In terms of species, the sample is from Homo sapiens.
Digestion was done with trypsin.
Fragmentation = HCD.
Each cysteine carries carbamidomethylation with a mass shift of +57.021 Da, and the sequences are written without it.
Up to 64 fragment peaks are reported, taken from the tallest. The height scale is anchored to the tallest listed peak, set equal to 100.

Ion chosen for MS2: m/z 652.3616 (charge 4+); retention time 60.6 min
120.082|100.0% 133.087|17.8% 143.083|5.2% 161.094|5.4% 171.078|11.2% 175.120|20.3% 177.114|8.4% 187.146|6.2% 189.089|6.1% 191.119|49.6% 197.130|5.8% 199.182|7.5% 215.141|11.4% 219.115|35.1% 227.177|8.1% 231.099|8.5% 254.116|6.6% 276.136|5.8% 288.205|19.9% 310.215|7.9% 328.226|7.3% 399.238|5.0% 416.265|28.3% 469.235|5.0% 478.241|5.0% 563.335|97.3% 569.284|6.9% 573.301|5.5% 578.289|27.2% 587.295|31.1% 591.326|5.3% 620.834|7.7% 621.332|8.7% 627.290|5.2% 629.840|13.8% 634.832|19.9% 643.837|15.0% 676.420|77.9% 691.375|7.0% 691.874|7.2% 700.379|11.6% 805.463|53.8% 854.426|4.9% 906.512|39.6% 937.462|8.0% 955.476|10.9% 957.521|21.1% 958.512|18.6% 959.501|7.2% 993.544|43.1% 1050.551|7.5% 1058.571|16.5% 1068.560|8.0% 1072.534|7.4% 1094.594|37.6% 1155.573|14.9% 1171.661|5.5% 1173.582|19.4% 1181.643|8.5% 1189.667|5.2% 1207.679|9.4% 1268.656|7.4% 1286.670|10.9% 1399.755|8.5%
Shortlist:
1. FASTMVHALNTILLTSTELFQLR (prob. 99%)
Modifications: none | Mass error: +9.0 ppm | Intensity explained: 81% | From protein: Protein VAC14 homolog (VAC14, Q08AM6) | Location: 581-603 | Stretches of unproven order: F1-A2, S3-N10
Assignments: 120.082 (imm F), 563.335 (y4), 676.420 (y5), 805.463 (y6), 191.119 (a2), 993.544 (y8), 906.512 (y7), 1094.594 (y9), 219.115 (b2), 587.295 (b11++), 416.265 (y3), 578.289 (b11-H2O++), 175.120 (y1), 634.832 (b12-H2O++), 288.205 (y2), 1173.582 (b11), 643.837 (b12++), 1155.573 (b11-H2O), 700.379 (b13++), 215.141 (int TI), 171.078 (int ST-H2O), 1286.670 (b12), 1207.679 (y10), 1399.755 (b13), 231.099 (int TE), 227.177 (int IL), 310.215 (int TIL-H2O), 199.182 (int IL-CO), 1268.656 (b12-H2O), 1072.534 (b10), 328.226 (int TIL), 691.874 (b13-H2O++ iso1), 691.375 (b13-H2O++), 187.146 (int TI-CO), 189.089 (int ST), 197.130 (int TI-H2O), 276.136 (int FQ), 161.094 (int ST-CO), 1189.667 (y10-H2O), 399.238 (y3-NH3)